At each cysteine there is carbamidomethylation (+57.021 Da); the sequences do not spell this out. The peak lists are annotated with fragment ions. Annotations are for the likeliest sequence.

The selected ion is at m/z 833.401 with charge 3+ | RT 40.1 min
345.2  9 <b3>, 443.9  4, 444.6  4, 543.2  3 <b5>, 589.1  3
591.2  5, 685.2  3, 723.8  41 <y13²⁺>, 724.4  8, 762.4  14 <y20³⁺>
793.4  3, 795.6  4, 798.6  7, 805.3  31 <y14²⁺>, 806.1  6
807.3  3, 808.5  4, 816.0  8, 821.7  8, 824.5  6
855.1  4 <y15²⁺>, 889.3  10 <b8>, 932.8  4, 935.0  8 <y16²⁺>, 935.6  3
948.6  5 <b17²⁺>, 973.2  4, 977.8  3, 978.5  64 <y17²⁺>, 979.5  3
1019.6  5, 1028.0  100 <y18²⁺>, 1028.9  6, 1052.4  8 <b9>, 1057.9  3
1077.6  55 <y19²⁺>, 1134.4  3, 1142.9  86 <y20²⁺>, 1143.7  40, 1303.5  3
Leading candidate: NVMVVSCVYPSSEKNNSNSLNR
Chance of being right: 0.90
Other possibilities: none in contention
Explained intensity: 74%
Bonds covered: 9 of 21
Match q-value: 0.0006
From protein: Serine/threonine-protein phosphatase 4 regulatory subunit 2 (PPP4R2, Q9NY27)
Residues whose order the peaks leave open: N1-V2, P10-S17, N18-R22

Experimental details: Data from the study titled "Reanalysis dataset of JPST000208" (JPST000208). The origin of the sample is Homo sapiens. Sample details: material: cultured cells; health: colorectal cancer; mixed cell lines: SW480 (non-metastatic) and SW620 (metastatic). The proteins underwent trypsin digestion. The peptides were measured on LTQ Orbitrap Velos. Fragment masses are of low resolution, good to about 0.5 m/z.